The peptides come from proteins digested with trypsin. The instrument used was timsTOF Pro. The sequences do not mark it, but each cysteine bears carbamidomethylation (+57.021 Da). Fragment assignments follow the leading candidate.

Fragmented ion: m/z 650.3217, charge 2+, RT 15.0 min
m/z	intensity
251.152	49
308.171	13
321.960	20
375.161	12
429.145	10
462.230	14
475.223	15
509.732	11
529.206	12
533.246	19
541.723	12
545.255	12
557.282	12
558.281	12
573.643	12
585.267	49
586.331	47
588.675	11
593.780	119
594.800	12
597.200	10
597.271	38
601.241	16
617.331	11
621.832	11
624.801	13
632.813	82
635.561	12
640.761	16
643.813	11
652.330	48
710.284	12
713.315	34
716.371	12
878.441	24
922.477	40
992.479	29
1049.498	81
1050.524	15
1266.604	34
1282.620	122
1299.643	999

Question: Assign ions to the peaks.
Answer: prec (1299.643); y10(2+) (593.780); y9 (1049.498); b5 (585.267); b2 (251.152); y5 (586.331); y8 (992.479); y7 (878.441); b3 (308.171); a5 (557.282)

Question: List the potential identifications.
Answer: LHGNYEPNSLR, probability 0.99

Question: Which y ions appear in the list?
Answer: y5, y7, y8, y9 and y10.

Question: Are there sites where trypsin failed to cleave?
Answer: No, none.

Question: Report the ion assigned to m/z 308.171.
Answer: The signal at m/z 308.171 corresponds to b3, namely the first 3 residues (LHG), charge 1+.

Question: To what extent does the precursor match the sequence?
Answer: Theoretical m/z 650.3257; mass error -6.1 ppm.